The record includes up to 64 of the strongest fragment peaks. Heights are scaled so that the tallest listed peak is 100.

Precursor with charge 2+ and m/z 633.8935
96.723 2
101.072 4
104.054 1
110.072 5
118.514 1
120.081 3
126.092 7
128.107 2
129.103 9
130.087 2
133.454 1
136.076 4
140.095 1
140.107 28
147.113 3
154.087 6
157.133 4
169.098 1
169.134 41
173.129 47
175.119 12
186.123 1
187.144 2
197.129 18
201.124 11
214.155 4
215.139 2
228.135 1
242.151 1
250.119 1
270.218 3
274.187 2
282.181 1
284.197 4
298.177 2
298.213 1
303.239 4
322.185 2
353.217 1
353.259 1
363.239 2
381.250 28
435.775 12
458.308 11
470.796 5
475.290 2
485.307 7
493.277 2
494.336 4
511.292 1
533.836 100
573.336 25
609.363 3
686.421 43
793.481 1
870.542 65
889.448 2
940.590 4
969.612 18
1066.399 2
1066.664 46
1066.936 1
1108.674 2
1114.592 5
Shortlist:
  TVPVK[Propionyl]IDK[Propionyl]VR - probable, 90%
Mods: propionylation on K5 and propionylation on K8; Chemical formula: C58H103N15O16; Theoretical neutral mass: 1265.7707 Da; Cleavages seen: 8 of 9; From protein: Signal recognition particle subunit SRP68 (SRP68, Q9UHB9); Protein positions: 302-311; Observed mass: 1265.772 Da
Interpreted peaks:
m/z 533.836: y8++
m/z 870.542: y6+
m/z 173.129: a2+
m/z 1066.664: y8+
m/z 686.421: y5+
m/z 169.134: VP-CO internal
m/z 381.250: PVK[Propionyl] internal
m/z 573.336: y4+
m/z 969.612: y7+
m/z 197.129: VP internal
m/z 435.775: y6++
m/z 175.119: y1+
m/z 201.124: b2+
m/z 458.308: y3+
m/z 485.307: y7++
m/z 494.336: PVK[Propionyl]I internal
m/z 284.197: VK[Propionyl] internal
m/z 270.218: K[Propionyl]I-CO internal
m/z 609.363: PVK[Propionyl]ID internal
m/z 274.187: y2+
m/z 298.177: b3+
m/z 793.481: PVK[Propionyl]IDK[Propionyl] internal
m/z 282.181: b5-H2O++
m/z 298.213: K[Propionyl]I internal

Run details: The sample is from Homo sapiens. The sample: strain: U2OS; material: cells (histone gel bands from total extract). Digest: trypsin. Acquisition details: instrument Q Exactive HF, fragmentation HCD.